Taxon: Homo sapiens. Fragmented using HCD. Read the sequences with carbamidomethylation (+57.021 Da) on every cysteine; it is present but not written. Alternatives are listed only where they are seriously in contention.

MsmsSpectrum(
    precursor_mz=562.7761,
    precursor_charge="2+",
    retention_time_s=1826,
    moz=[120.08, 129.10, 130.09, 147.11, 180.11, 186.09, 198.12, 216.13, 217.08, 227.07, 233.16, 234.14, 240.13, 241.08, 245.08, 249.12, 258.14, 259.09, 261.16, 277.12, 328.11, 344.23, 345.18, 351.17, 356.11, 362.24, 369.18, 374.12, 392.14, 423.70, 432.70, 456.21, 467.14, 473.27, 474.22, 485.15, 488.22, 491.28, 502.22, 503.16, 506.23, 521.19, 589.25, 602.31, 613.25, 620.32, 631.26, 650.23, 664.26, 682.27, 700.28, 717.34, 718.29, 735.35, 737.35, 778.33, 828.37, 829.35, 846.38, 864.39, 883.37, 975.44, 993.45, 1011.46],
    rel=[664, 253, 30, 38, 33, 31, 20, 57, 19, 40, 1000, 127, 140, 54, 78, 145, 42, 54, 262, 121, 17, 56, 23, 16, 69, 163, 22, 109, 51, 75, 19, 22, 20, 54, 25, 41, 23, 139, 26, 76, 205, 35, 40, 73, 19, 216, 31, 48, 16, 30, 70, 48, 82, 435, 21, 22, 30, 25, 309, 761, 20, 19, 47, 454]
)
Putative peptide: IFEDEEKSK (99%)
Mods: none
Chemical formula: C49H77N11O19
Mass error: -1.8 ppm
Explained intensity: 90%
Fragment annotation:
m/z 120.08: imm. F
m/z 129.10: y1-H2O
m/z 130.09: y1-NH3
m/z 147.11: y1
m/z 216.13: y2-H2O
m/z 217.08: internal ED-CO
m/z 227.07: internal ED-H2O
m/z 233.16: a2
m/z 234.14: y2
m/z 240.13: internal EK-H2O
m/z 241.08: internal EE-H2O
m/z 245.08: internal ED
m/z 249.12: internal FE-CO
m/z 258.14: internal EK
m/z 259.09: internal EE
m/z 261.16: b2
m/z 277.12: internal FE
m/z 344.23: y3-H2O
m/z 345.18: internal EKS
m/z 356.11: internal EDE-H2O
m/z 362.24: y3
m/z 374.12: internal EDE
m/z 392.14: internal FED
m/z 423.70: y7-H2O^2
m/z 432.70: y7^2
m/z 473.27: y4-H2O
m/z 474.22: internal EEKS
m/z 491.28: y4
m/z 502.22: internal DEEK
m/z 503.16: internal EDEE
m/z 506.23: y8^2
m/z 521.19: internal FEDE
m/z 602.31: y5-H2O
m/z 620.32: y5
m/z 717.34: y6-H2O
m/z 735.35: y6
m/z 846.38: y7-H2O
m/z 864.39: y7
m/z 993.45: y8-H2O
m/z 1011.46: y8